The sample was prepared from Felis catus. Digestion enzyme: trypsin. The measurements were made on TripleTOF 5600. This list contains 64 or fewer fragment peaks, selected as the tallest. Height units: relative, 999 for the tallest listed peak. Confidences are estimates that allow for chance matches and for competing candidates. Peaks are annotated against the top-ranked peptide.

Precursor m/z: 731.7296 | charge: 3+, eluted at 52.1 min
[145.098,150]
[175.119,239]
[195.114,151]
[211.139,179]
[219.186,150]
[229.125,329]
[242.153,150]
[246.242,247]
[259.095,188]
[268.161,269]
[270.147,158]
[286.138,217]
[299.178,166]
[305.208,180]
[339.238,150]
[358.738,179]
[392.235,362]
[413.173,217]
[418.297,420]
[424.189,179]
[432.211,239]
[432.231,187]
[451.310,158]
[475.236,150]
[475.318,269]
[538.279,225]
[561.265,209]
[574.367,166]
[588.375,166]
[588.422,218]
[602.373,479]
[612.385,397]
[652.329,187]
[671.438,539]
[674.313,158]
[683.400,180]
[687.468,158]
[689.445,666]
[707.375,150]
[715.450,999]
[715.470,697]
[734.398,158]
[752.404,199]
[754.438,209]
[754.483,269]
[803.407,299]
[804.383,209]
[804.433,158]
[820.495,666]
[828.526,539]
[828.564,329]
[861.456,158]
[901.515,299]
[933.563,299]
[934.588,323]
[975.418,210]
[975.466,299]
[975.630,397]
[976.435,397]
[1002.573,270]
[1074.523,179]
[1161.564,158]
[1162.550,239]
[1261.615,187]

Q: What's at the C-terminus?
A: Arginine, R.

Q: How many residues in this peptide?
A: Number of residues: 18.

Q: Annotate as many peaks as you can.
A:
  175.119 y1
  286.138 internal GDL
  418.297 b1
  475.318 b2
  561.265 y5
  671.438 b4-H2O
  689.445 b4
  803.407 y15++
  820.495 b5
  933.563 b6
  1074.523 y10

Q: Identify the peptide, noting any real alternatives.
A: (+304.21)-IGITMLVSVGDLEEAGER, probability 99%

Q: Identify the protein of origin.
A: Integrin subunit alpha 2b (ITGA2B, A0ABI7ZM89), residues 779 to 796.

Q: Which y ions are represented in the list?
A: y1, y5, y10 and y15.

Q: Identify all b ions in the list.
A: b1, b2, b4, b5 and b6.